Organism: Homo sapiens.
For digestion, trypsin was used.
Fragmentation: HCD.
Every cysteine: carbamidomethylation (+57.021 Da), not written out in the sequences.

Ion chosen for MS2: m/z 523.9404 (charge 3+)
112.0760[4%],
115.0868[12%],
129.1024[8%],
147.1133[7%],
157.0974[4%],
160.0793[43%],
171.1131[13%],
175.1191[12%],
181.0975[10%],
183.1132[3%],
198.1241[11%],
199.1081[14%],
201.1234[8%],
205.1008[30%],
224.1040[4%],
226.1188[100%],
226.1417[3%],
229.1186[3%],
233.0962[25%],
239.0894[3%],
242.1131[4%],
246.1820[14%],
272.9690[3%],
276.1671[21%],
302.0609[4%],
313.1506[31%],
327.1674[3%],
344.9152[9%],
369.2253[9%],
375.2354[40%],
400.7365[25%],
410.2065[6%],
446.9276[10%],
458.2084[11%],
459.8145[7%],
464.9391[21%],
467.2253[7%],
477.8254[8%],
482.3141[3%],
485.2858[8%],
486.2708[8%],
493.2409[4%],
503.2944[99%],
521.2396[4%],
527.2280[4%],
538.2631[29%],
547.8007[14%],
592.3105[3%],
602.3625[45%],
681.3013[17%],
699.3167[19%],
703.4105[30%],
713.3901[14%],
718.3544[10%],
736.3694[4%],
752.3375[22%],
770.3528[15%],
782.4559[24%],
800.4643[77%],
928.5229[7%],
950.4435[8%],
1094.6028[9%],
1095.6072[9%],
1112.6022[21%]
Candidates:
1. MTPQPSGAPTVQVTR (very high)
Calculated mass: 1568.7981 Da
Share of listed intensity explained: 79%
Taxon: Homo sapiens
Neutral mass: 1568.799 Da
Assigned peaks: 171.1131: internal TP-CO; 175.1191: y1; 181.0975: internal TP-H2O; 183.1132: internal TV-H2O; 198.1241: internal PQ-CO; 199.1081: internal TP; 201.1234: internal TV; 205.1008: a2; 224.1040: internal PSG-H2O; 226.1188: internal PQ; 233.0962: b2; 242.1131: internal PSG; 276.1671: y2; 313.1506: internal QPS; 327.1674: internal TPQ; 375.2354: y3; 400.7365: y7 2+; 410.2065: internal PQPS; 458.2084: b4; 467.2253: internal PQPSG; 485.2858: y4-H2O; 486.2708: y4-NH3; 503.2944: y4; 538.2631: internal PQPSGA; 547.8007: y11-H2O 2+; 602.3625: y5; 681.3013: b7-H2O; 699.3167: b7; 703.4105: y6; 752.3375: b8-H2O; 770.3528: b8; 782.4559: y7-H2O; 800.4643: y7; 928.5229: y9; 950.4435: b10-H2O; 1094.6028: y11-H2O; 1095.6072: y11-H2O M+1; 1112.6022: y11